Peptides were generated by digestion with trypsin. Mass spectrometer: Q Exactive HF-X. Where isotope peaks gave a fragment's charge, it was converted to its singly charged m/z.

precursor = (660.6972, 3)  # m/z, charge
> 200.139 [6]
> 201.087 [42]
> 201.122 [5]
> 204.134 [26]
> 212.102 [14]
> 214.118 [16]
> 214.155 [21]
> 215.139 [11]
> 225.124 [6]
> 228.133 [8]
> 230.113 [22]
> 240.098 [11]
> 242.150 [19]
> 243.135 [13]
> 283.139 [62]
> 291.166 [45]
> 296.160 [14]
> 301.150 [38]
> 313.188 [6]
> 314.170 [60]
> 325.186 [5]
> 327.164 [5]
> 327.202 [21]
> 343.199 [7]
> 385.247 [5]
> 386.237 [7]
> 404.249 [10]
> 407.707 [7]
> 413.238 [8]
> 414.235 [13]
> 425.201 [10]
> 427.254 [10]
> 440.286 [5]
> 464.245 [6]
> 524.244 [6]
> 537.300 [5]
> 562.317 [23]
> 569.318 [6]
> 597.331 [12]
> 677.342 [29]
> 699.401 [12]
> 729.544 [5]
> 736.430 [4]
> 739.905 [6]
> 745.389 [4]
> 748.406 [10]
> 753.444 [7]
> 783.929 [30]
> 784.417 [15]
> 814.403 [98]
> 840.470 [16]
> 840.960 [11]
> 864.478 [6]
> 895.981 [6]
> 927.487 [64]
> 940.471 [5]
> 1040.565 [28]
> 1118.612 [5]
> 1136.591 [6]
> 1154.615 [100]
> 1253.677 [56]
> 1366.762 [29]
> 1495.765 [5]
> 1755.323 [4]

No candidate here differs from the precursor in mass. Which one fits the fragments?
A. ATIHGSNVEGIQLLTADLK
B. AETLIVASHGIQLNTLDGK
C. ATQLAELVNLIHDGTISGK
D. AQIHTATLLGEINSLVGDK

The answer is C, ATQLAELVNLIHDGTISGK.

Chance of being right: 0.99
Matched peaks:
200.139	int. NL-CO
201.087	int. AE
201.122	int. IS
204.134	y2
212.102	int. TQ-H2O
214.118	int. VN
214.155	int. QL-CO
215.139	int. TI
225.124	int. EL-H2O
228.133	int. NL
230.113	int. TQ
242.150	int. QL
243.135	int. EL
283.139	b3-H2O
291.166	y3
296.160	int. LAE-H2O
301.150	b3
313.188	int. QLA
314.170	int. LAE
325.186	int. TQL-H2O
327.202	int. LVN
343.199	int. TQL
386.237	y4-H2O
404.249	y4
407.707	y8++
413.238	int. AELV
414.235	b4
427.254	int. LAEL
440.286	int. LVNL
464.245	y9++
562.317	y6
677.342	y7
739.905	y14-NH3++
748.406	y14++
783.929	y15++
814.403	y8
840.470	y16++
895.981	y17-NH3++
927.487	y9
1040.565	y10
1136.591	y11-H2O
1154.615	y11
1253.677	y12
1366.762	y13